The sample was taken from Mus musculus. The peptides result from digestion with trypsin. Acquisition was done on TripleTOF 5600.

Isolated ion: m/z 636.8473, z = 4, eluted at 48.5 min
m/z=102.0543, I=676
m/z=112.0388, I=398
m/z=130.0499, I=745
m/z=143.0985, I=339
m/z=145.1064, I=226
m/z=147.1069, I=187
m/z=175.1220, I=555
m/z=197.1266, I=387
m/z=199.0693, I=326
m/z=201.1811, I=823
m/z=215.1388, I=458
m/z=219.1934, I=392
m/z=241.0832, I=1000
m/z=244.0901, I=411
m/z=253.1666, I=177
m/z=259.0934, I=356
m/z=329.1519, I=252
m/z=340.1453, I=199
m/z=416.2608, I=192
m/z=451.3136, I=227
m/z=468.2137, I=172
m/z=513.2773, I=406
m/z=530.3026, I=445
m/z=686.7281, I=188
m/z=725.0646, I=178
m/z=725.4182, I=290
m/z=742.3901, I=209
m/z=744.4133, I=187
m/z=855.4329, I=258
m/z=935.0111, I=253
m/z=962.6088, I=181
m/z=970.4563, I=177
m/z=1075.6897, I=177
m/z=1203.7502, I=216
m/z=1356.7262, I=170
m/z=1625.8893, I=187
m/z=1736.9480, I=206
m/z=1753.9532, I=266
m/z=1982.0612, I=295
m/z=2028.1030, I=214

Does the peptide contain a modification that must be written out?
Yes, this peptide carries acetylation on the N-terminus and an iTRAQ 8-plex tag on K14.

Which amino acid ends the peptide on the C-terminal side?
R (arginine).

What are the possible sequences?
(+42.01)-SELDQLRQEAEQLK(+304.21)NQIR - near certain

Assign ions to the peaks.
102.0543,a1
130.0499,b1
175.1220,y1
241.0832,b2-H2O
259.0934,b2
416.2608,y3
513.2773,y4-NH3
530.3026,y4
686.7281,y14 3+
725.0646,y15 3+
962.6088,y5
1075.6897,y6
1203.7502,y7

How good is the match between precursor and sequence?
The deviation from the calculated m/z of 636.8475 is -0.4 ppm.

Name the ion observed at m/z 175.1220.
Identity of m/z 175.1220: y1 - the last residue (R), charge 1+.

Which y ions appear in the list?
y1, y3, y4, y5, y6, y7, y14 and y15.